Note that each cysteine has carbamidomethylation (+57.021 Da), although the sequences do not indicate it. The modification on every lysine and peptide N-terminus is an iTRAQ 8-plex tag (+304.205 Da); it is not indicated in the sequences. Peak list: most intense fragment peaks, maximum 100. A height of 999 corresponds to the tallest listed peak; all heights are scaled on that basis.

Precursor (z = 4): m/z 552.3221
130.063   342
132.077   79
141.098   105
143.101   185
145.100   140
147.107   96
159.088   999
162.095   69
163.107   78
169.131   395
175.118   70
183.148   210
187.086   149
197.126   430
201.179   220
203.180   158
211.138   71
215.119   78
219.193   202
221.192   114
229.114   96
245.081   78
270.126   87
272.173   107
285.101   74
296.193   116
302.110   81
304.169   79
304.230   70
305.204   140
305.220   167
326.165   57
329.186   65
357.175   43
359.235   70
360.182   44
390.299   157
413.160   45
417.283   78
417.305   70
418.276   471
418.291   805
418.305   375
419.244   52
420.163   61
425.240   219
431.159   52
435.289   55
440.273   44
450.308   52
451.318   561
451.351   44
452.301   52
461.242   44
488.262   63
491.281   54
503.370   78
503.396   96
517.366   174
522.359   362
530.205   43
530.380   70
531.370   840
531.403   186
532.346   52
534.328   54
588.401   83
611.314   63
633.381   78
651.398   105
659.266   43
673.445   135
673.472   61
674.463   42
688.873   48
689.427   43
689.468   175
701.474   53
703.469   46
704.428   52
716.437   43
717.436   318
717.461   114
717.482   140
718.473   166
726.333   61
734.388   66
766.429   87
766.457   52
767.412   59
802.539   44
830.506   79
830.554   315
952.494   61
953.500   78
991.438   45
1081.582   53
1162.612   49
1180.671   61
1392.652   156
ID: ILWIPVVEWDEAK [firm]
PTMs: only the fixed ones
Intensity explained: 29%
Backbone bonds with an ion: 9 of 12
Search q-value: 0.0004
From protein: Protein SIEVE ELEMENT OCCLUSION B (Ahy_B09g097958, A0A444XQ91)
Location: 427-439
Interpreted peaks:
| m/z | ion |
|---|---|
| 390.30 | a1 |
| 418.29 | b1 |
| 425.24 | int. PVVE |
| 431.16 | int. EWD |
| 451.32 | y1 |
| 522.36 | y2 |
| 531.37 | b2 |
| 633.38 | y3-H2O |
| 651.40 | y3 |
| 688.87 | y9^2 |
| 689.47 | a3 |
| 717.46 | b3 |
| 766.43 | y4 |
| 830.55 | b4 |
| 952.49 | y5 |
| 1162.61 | y7-H2O |

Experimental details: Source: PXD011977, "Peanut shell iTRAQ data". Source species: Arachis hypogaea. The sample: run type: fraction series; material: shell; extract: high-pH reversed-phase peptide fraction; itraq channels: mixed treatment conditions. Peptides were generated by digestion with trypsin. MS used: TripleTOF 5600.